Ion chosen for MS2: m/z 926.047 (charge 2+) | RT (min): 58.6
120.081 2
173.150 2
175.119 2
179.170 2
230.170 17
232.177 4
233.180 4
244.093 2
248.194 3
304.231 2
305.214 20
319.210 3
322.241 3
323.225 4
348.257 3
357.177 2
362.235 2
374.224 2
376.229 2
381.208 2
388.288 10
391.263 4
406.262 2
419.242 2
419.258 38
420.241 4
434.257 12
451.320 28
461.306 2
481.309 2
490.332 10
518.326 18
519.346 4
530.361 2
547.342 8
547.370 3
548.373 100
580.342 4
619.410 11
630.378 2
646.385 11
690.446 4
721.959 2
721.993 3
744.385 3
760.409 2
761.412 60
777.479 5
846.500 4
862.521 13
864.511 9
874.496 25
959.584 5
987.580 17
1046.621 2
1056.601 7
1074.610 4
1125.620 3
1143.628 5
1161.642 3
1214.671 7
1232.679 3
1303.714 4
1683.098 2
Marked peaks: 451.320 -> y1 +K[+304.2071]; 548.373 -> y2 +P; 619.410 -> y3 +A; 690.446 -> y4 +A; 777.479 -> y5 +S; 864.511 -> y6 +S; 419.258 -> b1 +[+304.2071]-N; 518.326 -> b2 +V; 646.385 -> b3 +Q; 761.412 -> b4 +D; 874.496 -> b5 +L; 987.580 -> b6 +L; 1074.610 -> b7 +S; 1161.642 -> b8 +S; 1232.679 -> b9 +A; 1303.714 -> b10 +A; 530.361 -> y2-H2O; 846.500 -> y6-H2O; 959.584 -> y7-H2O; 744.385 -> b4-NH3; 1056.601 -> b7-H2O; 1143.628 -> b8-H2O; 1214.671 -> b9-H2O; 391.263 -> a1; 490.332 -> a2; 1046.621 -> a7; 244.093 -> QD internal; 357.177 -> QDL internal; 305.214 -> intact tag
Peptide call: [+304.2071]-NVQDLLSSAAPK[+304.2071], 0.99
Mods: a TMTpro tag on the N-terminus and a TMTpro tag on K12 | Chemical formula: C69[13C]14H141N17[15N]4O25 | Intensity explained: 75% | Bonds covered: 11 of 11 | Taxon: Rattus norvegicus | Precursor neutral mass: 1850.079 Da | Order not fixed by the main ion series: none

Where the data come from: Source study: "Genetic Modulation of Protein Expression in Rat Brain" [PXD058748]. This sample is of Rattus norvegicus origin. The proteins had been digested by trypsin. Data were collected with HCD fragmentation on Orbitrap Fusion.